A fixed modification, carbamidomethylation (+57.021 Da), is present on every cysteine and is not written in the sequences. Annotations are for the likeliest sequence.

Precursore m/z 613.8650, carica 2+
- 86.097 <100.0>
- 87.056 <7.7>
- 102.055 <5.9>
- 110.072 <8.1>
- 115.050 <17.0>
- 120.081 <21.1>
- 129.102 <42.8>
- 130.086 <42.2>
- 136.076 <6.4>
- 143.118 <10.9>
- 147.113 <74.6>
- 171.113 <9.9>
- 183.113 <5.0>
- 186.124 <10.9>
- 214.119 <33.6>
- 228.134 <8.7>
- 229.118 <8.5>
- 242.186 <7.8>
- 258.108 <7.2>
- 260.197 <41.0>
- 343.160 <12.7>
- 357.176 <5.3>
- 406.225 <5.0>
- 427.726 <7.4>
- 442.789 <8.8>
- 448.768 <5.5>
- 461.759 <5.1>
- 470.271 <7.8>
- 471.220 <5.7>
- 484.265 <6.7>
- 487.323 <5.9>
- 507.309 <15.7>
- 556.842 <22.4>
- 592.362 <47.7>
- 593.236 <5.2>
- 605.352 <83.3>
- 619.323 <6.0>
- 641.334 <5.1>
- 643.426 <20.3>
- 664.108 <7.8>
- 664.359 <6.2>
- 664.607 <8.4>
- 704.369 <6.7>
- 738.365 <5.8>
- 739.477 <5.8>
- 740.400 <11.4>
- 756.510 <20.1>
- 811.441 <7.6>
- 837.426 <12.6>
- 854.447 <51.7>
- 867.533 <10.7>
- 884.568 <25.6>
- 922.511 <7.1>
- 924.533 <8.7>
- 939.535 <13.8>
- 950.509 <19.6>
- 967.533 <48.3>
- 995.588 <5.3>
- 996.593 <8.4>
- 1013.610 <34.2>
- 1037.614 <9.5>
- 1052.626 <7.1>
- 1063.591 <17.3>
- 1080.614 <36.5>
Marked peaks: 86.097 = imm L/I, 87.056 = a1, 102.055 = imm E, 115.050 = b1, 129.102 = y1-H2O, 130.086 = y1-NH3, 147.113 = y1, 186.124 = a2, 214.119 = b2, 228.134 = NI internal, 229.118 = VE internal, 242.186 = y2-H2O, 258.108 = EQ internal, 260.197 = y2, 343.160 = b3, 357.176 = VEQ internal, 427.726 = b7(2+), 442.789 = y7(2+), 471.220 = b4, 484.265 = b8(2+), 487.323 = y4, 507.309 = y8(2+), 556.842 = y9(2+), 605.352 = precursor-NH3(2+), 643.426 = y5, 739.477 = y6-NH3, 740.400 = b6, 756.510 = y6, 837.426 = b7-NH3, 854.447 = b7, 867.533 = y7-NH3, 884.568 = y7, 939.535 = a8, 950.509 = b8-NH3, 967.533 = b8, 1013.610 = y8, 1052.626 = a9, 1063.591 = b9-NH3, 1080.614 = b9
Likeliest peptide: [+43.0058]-AVEQIRNILK - confident
Chemical formula: C53H95N17O16; Mass error: +1.0 ppm; Bond coverage: 9 of 9; Source protein: Splicing factor 1 (SF1, Q15637); Species: Homo sapiens

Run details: Taxon: Homo sapiens. Recorded for this sample: strain: U2OS; treatment: hydroxyurea; time: 24 h; extract: His10-SUMO-2 conjugate purification (denaturing). Digestion was done with trypsin. Precursors were fragmented using HCD.